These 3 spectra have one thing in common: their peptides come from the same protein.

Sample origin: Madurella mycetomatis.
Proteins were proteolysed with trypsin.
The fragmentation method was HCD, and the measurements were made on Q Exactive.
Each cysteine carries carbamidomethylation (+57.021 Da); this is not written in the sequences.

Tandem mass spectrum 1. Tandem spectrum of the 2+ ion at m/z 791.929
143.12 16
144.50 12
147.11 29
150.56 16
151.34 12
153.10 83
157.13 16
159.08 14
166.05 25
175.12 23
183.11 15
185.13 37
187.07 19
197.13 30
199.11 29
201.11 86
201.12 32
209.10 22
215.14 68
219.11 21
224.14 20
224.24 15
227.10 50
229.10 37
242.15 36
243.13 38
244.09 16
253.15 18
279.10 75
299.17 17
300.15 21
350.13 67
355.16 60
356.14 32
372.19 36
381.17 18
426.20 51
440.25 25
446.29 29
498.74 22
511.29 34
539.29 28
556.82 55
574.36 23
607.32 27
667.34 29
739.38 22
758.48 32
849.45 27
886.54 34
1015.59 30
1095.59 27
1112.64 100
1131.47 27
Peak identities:
147.11  y1 +K
446.29  y4 +TVV
574.36  y5 +Q
758.48  y7 +AL
886.54  y8 +Q
1015.59  y9 +E
1112.64  y10 +P
556.82  y10^2+
243.13  b2 +EI
1095.59  y10-NH3
215.14  a2
355.16  internal-PEQ
426.20  internal-PEQA
667.34  internal-PEQALQ
Call: EIPMPEQALQTVVK (confidence 0.99)

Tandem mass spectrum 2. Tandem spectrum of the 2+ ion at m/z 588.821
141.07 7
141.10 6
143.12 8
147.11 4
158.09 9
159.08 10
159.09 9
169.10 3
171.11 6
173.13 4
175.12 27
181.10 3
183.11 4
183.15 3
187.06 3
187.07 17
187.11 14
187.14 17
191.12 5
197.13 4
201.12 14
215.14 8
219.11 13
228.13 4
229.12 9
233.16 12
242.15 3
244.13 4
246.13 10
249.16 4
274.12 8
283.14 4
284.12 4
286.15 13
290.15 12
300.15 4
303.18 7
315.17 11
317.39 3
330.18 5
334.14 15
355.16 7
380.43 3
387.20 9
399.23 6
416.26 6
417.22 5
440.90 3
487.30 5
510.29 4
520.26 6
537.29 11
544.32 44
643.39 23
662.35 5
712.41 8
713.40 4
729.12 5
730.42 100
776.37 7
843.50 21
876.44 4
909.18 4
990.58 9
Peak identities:
175.12  y1 +R
303.18  y3 +GA
416.26  y4 +I
487.30  y5 +A
544.32  y6 +G
643.39  y7 +V
730.42  y8 +S
843.50  y9 +I
990.58  y10 +F
187.07  b2 +AD
334.14  b3 +F
158.09  y1-NH3
286.15  y3-NH3
399.23  y4-NH3
712.41  y8-H2O
713.40  y8-NH3
159.08  a2
143.12  internal-IG-CO
169.10  internal-SV-H2O
171.11  internal-IG
173.13  internal-IS-CO
183.11  internal-IS-H2O
187.11  internal-SV
201.12  internal-IS
228.13  internal-VGA
244.13  internal-SVG
315.17  internal-SVGA
Call: ADFISVGAIGAR (confidence 0.99)

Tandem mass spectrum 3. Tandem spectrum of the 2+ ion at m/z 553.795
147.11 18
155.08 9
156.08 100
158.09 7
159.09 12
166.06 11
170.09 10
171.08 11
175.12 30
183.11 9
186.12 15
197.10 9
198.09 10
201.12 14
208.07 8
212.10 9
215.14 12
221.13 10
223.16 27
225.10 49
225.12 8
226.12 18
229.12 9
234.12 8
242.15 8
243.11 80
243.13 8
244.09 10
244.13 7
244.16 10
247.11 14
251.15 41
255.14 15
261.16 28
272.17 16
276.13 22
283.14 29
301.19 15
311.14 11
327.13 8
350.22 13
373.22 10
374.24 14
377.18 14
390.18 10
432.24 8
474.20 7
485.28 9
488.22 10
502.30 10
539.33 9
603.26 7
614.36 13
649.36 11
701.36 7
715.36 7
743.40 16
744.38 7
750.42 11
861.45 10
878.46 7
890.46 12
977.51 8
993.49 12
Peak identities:
147.11  y1 +K
261.16  y2 +N
374.24  y3 +I
502.30  y4 +Q
649.36  y5 +F
750.42  y6 +T
878.46  y7 +Q
993.49  y8 +D
229.12  b2 +ID
244.13  y2-NH3
485.28  y4-NH3
861.45  y7-NH3
201.12  a2
Call: IDQTFQINK (confidence 0.99)

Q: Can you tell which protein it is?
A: Phospho-2-dehydro-3-deoxyheptonate aldolase (MMYC01_209645, A0A175VQ54).

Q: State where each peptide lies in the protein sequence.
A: EIPMPEQALQTVVK (31-44), IDQTFQINK (119-127), ADFISVGAIGAR (160-171).

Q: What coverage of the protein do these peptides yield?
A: 35 of 378 residues, which is 9%.